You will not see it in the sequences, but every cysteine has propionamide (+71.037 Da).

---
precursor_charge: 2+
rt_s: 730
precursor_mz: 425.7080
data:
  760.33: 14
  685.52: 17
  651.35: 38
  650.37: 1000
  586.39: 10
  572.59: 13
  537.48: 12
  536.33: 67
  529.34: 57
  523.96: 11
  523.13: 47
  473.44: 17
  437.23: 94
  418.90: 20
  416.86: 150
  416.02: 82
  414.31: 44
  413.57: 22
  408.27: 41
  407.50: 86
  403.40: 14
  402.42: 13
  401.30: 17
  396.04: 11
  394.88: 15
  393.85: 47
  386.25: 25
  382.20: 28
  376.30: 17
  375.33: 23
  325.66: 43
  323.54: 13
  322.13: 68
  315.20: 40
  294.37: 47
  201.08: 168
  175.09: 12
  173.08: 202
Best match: TVNVDM(ox)R (confidence 0.99)
Mods: oxidation on M6
Elemental formula: C33H59N11O13S
Monoisotopic mass: 849.4015 Da
Error: -0.0 ppm
Intensity explained: 77%
Cleavages seen: 5 of 6
Order taken from the database: M6-R7
Assignments:
  173.08 a2
  201.08 b2
  315.20 b3
  322.13 y2
  325.66 y5^2+
  375.33 y6^2+
  386.25 a4
  414.31 b4
  416.86 precursor-H2O^2+
  437.23 y3
  529.34 b5
  536.33 y4
  537.48 y4 13C
  650.37 y5
  651.35 y5 13C

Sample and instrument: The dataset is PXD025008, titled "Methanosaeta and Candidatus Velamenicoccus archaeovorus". Sample conditions: run type: fraction series; organism: Methanosaeta and Candidatus Velamenicoccus archaeovorus (enrichment culture); material: cells; medium: methanogenic medium with limonene as carbon source; extract: 10 000 S pellet (10kS cells); fraction: gel slice 04. Peptides were generated by digestion with trypsin. The peptide ions were fragmented by CID; the mass spectrometer was LTQ Orbitrap Velos. Fragment tolerance: 0.5 m/z.